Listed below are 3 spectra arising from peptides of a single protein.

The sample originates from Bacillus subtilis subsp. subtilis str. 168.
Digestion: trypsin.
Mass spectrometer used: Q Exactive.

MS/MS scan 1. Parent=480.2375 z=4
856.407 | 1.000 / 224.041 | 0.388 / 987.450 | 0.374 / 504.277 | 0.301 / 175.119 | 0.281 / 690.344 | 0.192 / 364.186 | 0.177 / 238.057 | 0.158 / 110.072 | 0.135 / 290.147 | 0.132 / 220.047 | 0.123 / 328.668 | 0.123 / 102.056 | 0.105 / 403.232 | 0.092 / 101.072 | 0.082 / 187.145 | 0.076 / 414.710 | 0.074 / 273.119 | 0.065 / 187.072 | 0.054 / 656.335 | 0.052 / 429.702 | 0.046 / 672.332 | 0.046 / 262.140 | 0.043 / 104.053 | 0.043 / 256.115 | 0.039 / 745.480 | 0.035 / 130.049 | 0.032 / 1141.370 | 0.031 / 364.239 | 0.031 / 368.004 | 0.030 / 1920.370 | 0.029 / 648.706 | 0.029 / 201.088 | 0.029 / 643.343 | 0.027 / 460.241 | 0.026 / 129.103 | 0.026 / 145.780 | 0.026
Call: RGFGTHAEMLQGETLDR
How sure: confident
Matched peaks: {"imm(Q)": 101.072, "imm(E)": 102.056, "imm(M)": 104.053, "imm(H)": 110.072, "y1": 175.119, "internal GE": 187.072, "internal AE": 201.088, "y2-NH3": 273.119, "y2": 290.147, "b6++": 328.668, "b7++": 364.186, "y3": 403.232, "y4": 504.277, "b6": 656.335, "y6-H2O": 672.332, "y6": 690.344, "b8": 856.407, "b9": 987.450}

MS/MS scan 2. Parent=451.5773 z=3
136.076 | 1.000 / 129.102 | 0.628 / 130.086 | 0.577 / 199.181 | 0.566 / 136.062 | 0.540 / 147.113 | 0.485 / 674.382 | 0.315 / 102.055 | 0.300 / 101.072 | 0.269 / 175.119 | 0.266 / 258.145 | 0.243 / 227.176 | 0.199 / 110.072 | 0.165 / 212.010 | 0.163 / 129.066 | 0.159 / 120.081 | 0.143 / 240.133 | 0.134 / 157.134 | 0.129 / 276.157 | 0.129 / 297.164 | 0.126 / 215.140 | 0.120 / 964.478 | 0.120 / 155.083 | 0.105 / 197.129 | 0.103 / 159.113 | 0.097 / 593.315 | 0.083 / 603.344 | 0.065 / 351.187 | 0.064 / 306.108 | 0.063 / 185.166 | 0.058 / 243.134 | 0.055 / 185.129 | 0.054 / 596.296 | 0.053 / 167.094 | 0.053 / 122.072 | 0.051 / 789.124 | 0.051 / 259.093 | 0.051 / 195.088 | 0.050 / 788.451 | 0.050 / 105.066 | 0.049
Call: GHRIELEEIEK
How sure: confident
Matched peaks: {"imm(E)": 102.055, "imm(H)": 110.072, "y1-H2O": 129.102, "y1-NH3": 130.086, "y1": 147.113, "a2": 167.094, "b2": 195.088, "y2-H2O": 258.145, "y2": 276.157, "b5++": 297.164, "b3": 351.187, "b5": 593.315, "b8": 964.478}

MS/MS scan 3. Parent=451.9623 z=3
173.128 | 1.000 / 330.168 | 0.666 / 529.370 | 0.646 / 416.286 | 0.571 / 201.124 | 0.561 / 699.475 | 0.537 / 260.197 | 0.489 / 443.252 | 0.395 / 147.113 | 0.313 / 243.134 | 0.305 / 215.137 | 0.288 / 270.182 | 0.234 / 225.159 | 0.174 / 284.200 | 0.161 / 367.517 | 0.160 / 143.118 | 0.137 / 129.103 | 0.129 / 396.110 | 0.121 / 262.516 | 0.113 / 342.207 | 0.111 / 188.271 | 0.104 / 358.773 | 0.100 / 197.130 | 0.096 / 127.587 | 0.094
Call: SLELVIGILGVLK
How sure: confident
Matched peaks: {"y1-H2O": 129.103, "y1": 147.113, "a2": 173.128, "b2": 201.124, "internal LE-CO": 215.137, "internal LE": 243.134, "y2": 260.197, "internal VIG": 270.182, "b3": 330.168, "y4": 416.286, "b4": 443.252, "y5": 529.370, "y7": 699.475}

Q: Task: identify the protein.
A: Surfactin synthase subunit 3 (srfAC, Q08787).

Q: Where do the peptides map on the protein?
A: SLELVIGILGVLK (524-536), GHRIELEEIEK (868-878), RGFGTHAEMLQGETLDR (1242-1258).

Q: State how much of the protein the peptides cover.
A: Of the 1275 residues in the protein, the peptides cover 41, or 3%.